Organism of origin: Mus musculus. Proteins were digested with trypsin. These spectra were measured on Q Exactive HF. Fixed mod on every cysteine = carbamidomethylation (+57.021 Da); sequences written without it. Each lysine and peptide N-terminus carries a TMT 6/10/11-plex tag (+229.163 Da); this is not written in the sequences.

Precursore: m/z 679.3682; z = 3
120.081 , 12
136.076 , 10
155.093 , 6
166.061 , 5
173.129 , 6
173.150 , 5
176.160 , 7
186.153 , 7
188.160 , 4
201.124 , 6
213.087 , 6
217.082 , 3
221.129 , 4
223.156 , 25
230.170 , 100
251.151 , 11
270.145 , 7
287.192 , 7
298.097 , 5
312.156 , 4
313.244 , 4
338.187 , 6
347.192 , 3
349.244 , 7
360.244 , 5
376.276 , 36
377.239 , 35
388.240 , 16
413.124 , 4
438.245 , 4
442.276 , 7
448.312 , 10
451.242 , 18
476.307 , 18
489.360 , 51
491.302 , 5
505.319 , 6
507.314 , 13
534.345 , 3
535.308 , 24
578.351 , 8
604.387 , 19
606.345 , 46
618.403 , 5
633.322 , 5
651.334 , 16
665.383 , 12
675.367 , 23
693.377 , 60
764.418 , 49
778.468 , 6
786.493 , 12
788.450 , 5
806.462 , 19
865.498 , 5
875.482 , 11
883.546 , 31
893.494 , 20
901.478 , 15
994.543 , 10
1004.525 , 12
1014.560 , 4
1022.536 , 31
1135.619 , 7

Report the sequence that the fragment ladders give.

The precursor sits at m/z 679.3682 with charge 3+, so the neutral mass is 2035.083 Da.

y series, read from the C-terminus, beginning at water plus a proton (19.018):
y2 489.360: +470.342 = a gap consistent with K(+229.16) + L/I
y3 604.387: +115.027 = D
y4 764.418: +160.031 = C(+57.02)
y5 901.478: +137.060 = H
y6 1014.560: +113.082 = L/I
From the end of the y ladder to the whole peptide (MH+): 1021.53 = a stretch of undetermined residues

b ladder, read from the N-terminal end, beginning with a proton (1.007):
b1 287.192: +286.185 = G with the terminal +229.16
b2 388.240: +101.048 = T
b3 535.308: +147.068 = F
b4 606.345: +71.037 = A
b5 693.377: +87.032 = S
b6 806.462: +113.085 = L/I
b7 893.494: +87.032 = S
b8 1022.536: +129.042 = E
b9 1135.619: +113.083 = L/I

Putting the steps together: GTFASLSELHCD<gap 470.342>. This is not a full sequence. L = Leu or Ile.

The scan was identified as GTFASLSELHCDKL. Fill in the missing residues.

470.342 Da is K(+229.16)L, whose residues add up to 470.342.
The peptide's calculated mass is 2035.081 Da.

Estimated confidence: firm
Fragment matches:
intact tag 230.170
b5 693.377
y2 489.360
y4 764.418
b4 606.345
b8 1022.536
internal LH-CO 223.156
b3 535.308
b5-H2O 675.367
b7 893.494
y3 604.387
b6 806.462
y5^2 451.242
b2 388.240
y5 901.478
a3 507.314
Imm-F 120.081
b8-H2O 1004.525
a5 665.383
b7-H2O 875.482
internal LH 251.151
a8 994.543
a4 578.351
b1 287.192
b9 1135.619
a6 778.468
internal SL 201.124
internal SL-CO 173.129
a2 360.244
b6-H2O 788.450
a7 865.498
internal CDK 633.322
internal HC 298.097
y6 1014.560
internal HCD 413.124
internal SE 217.082